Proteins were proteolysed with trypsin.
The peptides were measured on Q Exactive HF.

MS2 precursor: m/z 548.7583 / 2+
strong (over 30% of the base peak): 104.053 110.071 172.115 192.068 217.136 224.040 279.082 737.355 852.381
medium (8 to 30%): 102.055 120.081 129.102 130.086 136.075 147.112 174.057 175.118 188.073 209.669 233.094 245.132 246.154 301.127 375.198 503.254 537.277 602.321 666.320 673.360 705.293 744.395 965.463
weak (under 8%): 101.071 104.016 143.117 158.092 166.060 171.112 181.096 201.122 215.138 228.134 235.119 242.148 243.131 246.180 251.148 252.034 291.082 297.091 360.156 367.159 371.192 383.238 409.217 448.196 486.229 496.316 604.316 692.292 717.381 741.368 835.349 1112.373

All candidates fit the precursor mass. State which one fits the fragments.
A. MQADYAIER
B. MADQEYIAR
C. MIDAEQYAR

Final answer: C, MIDAEQYAR. Matched b and y fragment ions: 2 for A, 3 for B and 10 for C.

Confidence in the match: very strong, 99%
Peaks accounted for: imm(Q) = 101.071, imm(E) = 102.055, imm(M) = 104.053, imm(Y) = 136.075, y1-NH3 = 158.092, y1 = 175.118, a2 = 217.136, b2 = 245.132, y2 = 246.154, b3 = 360.156, y3 = 409.217, y4 = 537.277, y5 = 666.320, y6 = 737.355, y7-NH3 = 835.349, y7 = 852.381, y8 = 965.463
Likely interfering peptide: YHFEQPTAAVQEAR, 3+, precursor 549.60. Ions: b2 = 301.127, y3 = 375.198, b3 = 448.196, y4 = 503.254, y5 = 602.321, y6 = 673.360, b5 = 705.293, y7 = 744.395